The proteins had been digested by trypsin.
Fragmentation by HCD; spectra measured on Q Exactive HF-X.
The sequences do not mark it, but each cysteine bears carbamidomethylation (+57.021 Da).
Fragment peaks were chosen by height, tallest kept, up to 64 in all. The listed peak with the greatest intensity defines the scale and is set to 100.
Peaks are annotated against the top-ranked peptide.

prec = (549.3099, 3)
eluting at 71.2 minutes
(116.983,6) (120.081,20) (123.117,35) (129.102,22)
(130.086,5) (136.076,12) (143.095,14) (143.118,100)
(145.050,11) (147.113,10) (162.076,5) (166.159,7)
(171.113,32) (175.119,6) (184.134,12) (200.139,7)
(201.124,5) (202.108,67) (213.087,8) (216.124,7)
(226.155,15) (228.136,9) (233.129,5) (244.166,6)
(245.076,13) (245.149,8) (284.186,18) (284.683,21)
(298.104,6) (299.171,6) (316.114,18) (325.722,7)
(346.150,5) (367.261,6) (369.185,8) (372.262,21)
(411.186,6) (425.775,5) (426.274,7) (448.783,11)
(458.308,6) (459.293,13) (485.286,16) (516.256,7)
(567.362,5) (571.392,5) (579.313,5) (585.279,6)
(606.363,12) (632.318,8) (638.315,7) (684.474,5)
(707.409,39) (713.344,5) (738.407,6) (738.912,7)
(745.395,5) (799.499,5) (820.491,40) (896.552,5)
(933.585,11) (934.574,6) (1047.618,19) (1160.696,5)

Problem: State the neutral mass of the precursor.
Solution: Using (m/z − 1.00728) × 3, the mass is 1644.908 Da.

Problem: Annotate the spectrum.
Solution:
y1 147.11
y3 372.26
y4 459.29
y5 606.36
y6 707.41
y7 820.49
y8 933.59
y9 1047.62
y10 1160.70
y13 2+ 738.41
b2 171.11
b7 713.34
y1-H2O 129.10
y1-NH3 130.09
a2 143.12
LN-CO internal 200.14
PK internal 226.16
LN internal 228.14
ED internal 245.08
EDA-H2O internal 298.10
ALN internal 299.17
EDA internal 316.11
imm. F 120.08
y13 2+ 13C 738.91

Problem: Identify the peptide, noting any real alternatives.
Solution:
#1 AVEDALNILTFSPKK | 0.98

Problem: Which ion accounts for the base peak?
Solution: m/z 143.118, ion a2, the first 2 residues (AV), charge 1+, minus CO.

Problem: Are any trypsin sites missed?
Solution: 1 (after K14).